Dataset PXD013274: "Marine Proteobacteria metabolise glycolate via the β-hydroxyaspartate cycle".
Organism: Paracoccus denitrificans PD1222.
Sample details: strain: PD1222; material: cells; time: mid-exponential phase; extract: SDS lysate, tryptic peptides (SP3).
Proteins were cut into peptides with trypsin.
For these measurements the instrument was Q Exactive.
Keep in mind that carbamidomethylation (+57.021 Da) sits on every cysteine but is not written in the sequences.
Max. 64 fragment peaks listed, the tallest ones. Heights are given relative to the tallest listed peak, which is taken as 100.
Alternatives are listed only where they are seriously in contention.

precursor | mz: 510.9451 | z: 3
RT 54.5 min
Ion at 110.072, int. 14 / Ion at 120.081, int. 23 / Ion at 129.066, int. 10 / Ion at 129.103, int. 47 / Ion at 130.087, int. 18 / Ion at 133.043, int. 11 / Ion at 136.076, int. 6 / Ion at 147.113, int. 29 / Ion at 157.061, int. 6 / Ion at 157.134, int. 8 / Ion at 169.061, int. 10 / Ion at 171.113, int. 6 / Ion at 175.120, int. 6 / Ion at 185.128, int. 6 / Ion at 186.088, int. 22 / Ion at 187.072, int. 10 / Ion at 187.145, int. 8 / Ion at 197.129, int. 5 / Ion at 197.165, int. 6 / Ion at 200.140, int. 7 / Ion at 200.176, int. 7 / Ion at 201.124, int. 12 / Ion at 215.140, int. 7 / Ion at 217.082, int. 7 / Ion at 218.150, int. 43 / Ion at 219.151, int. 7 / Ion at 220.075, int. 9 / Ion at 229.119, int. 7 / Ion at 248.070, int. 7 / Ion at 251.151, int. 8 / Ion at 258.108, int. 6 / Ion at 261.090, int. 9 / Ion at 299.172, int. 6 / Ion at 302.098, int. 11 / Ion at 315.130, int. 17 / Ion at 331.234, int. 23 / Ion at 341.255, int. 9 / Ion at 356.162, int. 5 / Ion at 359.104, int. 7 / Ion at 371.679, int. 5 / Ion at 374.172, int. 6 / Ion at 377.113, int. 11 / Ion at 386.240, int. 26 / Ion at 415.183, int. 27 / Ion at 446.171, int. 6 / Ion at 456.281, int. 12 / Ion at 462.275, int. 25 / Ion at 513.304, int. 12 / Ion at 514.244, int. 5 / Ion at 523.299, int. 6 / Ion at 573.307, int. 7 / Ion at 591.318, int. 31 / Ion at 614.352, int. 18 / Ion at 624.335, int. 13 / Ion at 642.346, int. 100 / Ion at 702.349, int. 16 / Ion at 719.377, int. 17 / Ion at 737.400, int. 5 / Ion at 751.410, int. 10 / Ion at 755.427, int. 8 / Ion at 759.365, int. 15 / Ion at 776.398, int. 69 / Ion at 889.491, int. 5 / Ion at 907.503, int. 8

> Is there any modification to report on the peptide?
Negative.

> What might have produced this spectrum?
KVLDGEIGQEMLAK
Reliability: 99%
Other contenders: nothing close

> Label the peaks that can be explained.
642.35 is b6, 776.40 is y7, 129.10 is y1-H2O, 218.15 is y2, 591.32 is y5, 147.11 is y1, 415.18 is int(LDGE), 462.28 is y4, 331.23 is y3, 186.09 is int(GQ), 614.35 is a6, 130.09 is y1-NH3, 719.38 is y6, 315.13 is int(GQE), 702.35 is y6-NH3, 759.37 is y7-NH3, 624.34 is b6-H2O, 513.30 is b5, 201.12 is y2-NH3, 456.28 is b4, 302.10 is int(DGE), 169.06 is int(GE-H2O), 187.07 is int(GE), 341.26 is b3, 261.09 is int(EM), 755.43 is b7, 157.13 is int(LA-CO), 229.12 is int(LD), 200.14 is y2-H2O, 200.18 is a2, 573.31 is y5-H2O, 185.13 is int(LA), 446.17 is int(GQEM), 299.17 is int(IGQ), 258.11 is int(QE), 171.11 is int(IG), 374.17 is int(EML), 356.16 is int(EML-H2O)

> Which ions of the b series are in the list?
b3, b4, b5, b6 and b7.

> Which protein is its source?
TRAP dicarboxylate transporter, DctP subunit (Pden_4715, A1BB82), residues 113 to 126.

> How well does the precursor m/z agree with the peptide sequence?
m/z calculated: 510.9447. Resulting error: +0.7 ppm.

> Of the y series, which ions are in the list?
y1, y2, y3, y4, y5, y6 and y7.